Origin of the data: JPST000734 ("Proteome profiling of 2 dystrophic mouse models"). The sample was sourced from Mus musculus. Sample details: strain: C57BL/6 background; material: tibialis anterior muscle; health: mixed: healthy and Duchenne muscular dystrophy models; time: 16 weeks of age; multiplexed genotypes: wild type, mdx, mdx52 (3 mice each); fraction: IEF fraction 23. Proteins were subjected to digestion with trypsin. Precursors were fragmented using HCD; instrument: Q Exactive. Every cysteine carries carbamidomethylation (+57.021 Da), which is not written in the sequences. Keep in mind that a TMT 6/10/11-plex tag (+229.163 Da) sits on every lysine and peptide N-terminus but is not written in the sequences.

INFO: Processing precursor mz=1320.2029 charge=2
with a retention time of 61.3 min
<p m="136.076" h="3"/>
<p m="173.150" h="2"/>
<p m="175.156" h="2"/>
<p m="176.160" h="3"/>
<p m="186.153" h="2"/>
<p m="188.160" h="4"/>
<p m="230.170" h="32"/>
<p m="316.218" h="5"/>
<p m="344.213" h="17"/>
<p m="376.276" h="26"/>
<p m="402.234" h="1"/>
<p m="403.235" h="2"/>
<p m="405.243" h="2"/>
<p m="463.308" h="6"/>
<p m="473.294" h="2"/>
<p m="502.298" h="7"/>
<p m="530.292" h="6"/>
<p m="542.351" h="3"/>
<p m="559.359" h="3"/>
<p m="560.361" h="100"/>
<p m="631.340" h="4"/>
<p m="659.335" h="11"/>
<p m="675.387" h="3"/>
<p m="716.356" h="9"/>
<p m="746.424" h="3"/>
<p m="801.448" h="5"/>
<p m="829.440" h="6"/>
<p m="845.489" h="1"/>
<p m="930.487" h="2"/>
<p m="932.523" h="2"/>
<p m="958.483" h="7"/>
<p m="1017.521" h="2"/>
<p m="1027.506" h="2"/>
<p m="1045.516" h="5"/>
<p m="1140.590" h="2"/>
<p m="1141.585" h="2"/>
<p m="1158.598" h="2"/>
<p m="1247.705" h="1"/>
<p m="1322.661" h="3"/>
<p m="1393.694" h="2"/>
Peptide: NWEGLESLYATLTSVADPSK
How sure: near certain, 99%
Mods: only the fixed ones
Molecular formula: C113[13C]8H189N25[15N]2O38
Theoretical neutral mass: 2638.3896 Da
Precursor mass error: +0.6 ppm
Matched intensity: 91%
Protein's organism: Mus musculus
Neutral mass: 2638.391 Da
Stretches of unproven order: Y9-A10, T11-T13
Peak annotations:
136.08	imm. Y
230.17	intact tag
316.22	a(1)
344.21	b(1)
376.28	y(1)
463.31	y(2)
502.30	a(2)
530.29	b(2)
542.35	y(3)-H2O
560.36	y(3)
631.34	a(3)
659.34	b(3)
675.39	y(4)
716.36	b(4)
746.42	y(5)
801.45	a(5)
829.44	b(5)
845.49	y(6)
930.49	a(6)
932.52	y(7)
958.48	b(6)
1017.52	a(7)
1027.51	b(7)-H2O
1045.52	b(7)
1140.59	b(8)-H2O
1141.59	b(8)-H2O M+1
1158.60	b(8)
1247.71	y(10)